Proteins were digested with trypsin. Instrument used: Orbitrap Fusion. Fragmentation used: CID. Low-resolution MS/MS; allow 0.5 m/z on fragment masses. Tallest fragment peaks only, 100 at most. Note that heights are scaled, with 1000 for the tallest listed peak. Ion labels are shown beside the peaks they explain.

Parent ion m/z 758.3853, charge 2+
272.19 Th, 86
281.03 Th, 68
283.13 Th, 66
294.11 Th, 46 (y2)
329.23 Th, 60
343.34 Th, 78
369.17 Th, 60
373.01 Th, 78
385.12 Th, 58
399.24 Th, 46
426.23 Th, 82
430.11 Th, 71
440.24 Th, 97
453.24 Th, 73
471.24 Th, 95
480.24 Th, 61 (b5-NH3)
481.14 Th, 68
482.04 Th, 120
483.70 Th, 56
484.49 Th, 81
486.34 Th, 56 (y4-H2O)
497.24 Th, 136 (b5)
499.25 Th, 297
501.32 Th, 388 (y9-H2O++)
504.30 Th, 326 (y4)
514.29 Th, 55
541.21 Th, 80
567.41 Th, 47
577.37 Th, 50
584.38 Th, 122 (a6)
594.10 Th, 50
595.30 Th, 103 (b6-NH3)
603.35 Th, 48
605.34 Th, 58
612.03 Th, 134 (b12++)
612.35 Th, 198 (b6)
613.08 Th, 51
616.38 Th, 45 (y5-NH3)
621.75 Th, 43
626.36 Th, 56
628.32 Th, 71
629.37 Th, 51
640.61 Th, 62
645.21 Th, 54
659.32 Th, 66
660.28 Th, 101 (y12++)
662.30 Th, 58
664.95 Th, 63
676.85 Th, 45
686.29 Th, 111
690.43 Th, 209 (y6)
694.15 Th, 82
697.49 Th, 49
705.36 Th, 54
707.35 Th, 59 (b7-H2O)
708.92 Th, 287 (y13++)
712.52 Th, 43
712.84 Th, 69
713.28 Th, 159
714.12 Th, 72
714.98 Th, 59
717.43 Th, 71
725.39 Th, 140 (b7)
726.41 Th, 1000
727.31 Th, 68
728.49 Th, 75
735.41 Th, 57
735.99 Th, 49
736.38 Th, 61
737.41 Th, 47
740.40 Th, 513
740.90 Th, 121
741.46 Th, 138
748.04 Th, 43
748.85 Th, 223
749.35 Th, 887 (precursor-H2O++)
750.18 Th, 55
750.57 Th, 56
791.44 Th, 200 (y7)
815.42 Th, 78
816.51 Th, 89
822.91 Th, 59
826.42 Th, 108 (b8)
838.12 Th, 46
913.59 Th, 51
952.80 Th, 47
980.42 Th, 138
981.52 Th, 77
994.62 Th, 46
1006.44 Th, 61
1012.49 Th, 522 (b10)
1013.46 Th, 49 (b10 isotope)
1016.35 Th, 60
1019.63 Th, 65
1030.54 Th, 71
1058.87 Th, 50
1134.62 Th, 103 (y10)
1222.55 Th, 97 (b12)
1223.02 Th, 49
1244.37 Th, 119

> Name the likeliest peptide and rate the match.
VPGKDDITGEPLM[Oxidation]K [0.99]

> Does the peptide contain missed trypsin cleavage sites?
Number missed: 1, directly after K4.

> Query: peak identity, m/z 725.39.
Ion b7 is the peak at m/z 725.39: the first 7 residues (VPGKDDI), charge 1+.

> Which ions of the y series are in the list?
y2, y4, y6, y7, y10, y12 and y13.

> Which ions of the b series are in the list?
b5, b6, b7, b8, b10 and b12.